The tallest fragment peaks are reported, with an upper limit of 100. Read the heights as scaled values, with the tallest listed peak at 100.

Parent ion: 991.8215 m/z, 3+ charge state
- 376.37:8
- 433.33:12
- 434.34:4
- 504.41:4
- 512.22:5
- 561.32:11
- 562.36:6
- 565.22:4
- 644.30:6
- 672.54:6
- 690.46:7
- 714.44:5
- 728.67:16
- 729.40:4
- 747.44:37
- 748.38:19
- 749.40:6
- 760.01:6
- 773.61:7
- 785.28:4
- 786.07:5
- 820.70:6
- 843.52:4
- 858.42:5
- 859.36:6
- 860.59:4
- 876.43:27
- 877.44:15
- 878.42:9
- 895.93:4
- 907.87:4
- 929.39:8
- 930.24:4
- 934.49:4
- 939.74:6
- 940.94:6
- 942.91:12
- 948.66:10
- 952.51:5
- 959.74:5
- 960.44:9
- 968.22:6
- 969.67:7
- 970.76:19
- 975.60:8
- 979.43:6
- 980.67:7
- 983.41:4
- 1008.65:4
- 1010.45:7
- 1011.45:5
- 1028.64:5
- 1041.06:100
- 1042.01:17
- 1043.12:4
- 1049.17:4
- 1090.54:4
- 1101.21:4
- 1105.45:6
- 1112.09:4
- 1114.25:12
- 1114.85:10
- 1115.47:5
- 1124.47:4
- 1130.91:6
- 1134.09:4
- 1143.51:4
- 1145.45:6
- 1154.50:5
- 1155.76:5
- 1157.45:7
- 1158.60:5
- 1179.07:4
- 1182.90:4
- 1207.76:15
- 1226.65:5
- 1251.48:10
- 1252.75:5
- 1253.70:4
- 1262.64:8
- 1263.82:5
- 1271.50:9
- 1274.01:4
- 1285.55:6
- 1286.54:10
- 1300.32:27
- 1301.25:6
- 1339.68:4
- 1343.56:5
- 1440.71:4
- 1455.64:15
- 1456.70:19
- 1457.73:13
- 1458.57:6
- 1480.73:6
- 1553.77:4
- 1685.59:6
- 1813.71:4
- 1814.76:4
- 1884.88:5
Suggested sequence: [TMT6plex]-GYDYGPQFQGIC[Nethylmaleimide]EATLEGEQGK[TMT6plex] (prob. 99%)
Error: +5.3 ppm
Intensity explained: 32%
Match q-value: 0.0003
Stretches of unproven order: G1-D3, Y4-G5, P6-Q7, G10-I11, C12-A14, T15-L16
Ion assignments:
y5 747.44
y6 876.43
y5 13C 748.38
b11++ 728.67
y6 13C 877.44
b11 1455.64
y2 433.33
b14++ 942.91
b17++ 1114.25
y3 561.32
y18-H2O++ or y18-NH3++ 1114.85
b20++ 1271.50
y1 376.37
b8 1157.45
y4 690.46
b7 1010.45
b9 1285.55
y11++ 760.01
y6-H2O 858.42
b7 13C 1011.45
b8 13C 1158.60
b5 785.28
b3 565.22
y5-H2O 729.40
y2 13C 434.34
y8 1090.54

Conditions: The sample was sourced from Mus musculus. Protease used: trypsin. Acquisition: CID on LTQ Orbitrap Velos. Low-resolution MS/MS; allow 0.5 m/z on fragment masses.